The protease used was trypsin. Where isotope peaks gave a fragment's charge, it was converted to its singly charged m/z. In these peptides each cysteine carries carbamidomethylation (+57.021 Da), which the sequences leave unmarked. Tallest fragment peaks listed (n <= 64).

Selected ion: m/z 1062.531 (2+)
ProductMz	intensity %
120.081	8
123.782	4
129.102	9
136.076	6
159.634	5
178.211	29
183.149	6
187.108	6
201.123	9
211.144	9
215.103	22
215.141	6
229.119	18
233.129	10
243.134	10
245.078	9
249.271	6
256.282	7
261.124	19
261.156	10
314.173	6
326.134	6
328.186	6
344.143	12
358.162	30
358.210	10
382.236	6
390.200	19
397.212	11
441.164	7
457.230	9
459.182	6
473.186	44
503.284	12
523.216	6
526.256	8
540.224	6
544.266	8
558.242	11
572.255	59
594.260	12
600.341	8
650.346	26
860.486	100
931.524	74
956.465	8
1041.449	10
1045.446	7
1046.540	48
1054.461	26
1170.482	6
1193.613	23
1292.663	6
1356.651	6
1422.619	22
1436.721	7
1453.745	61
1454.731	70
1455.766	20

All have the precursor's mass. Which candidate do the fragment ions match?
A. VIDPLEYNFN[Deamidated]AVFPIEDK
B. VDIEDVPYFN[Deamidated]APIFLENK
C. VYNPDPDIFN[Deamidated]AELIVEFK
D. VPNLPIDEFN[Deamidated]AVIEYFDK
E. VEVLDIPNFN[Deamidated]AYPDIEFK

Which one? B, VDIEDVPYFN[Deamidated]APIFLENK.

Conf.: secure, 99%
Peak identities: 120.081 (imm F) | 129.102 (y1-H2O) | 136.076 (imm Y) | 183.149 (int(PI-CO)) | 187.108 (a2) | 201.123 (int(DI-CO)) | 211.144 (int(PI)) | 215.103 (b2) | 215.141 (int(IE-CO)) | 229.119 (int(DI)) | 233.129 (int(PY-CO)) | 243.134 (int(IE)) | 245.078 (int(ED)) | 261.124 (int(PY)) | 261.156 (y2) | 326.134 (int(EDV-H2O)) | 328.186 (b3) | 344.143 (int(EDV)) | 358.162 (int(DIE)) | 358.210 (int(PIF)) | 390.200 (y3) | 457.230 (b4) | 473.186 (int(DIED)) | 503.284 (y4) | 523.216 (int(PYFN[Deamidated])) | 572.255 (b5) | 594.260 (int(PYFN[Deamidated]A)) | 600.341 (int(PIFLE)) | 650.346 (y5) | 860.486 (y7) | 931.524 (y8) | 1046.540 (y9) | 1193.613 (y10) | 1436.721 (y12-NH3) | 1453.745 (y12)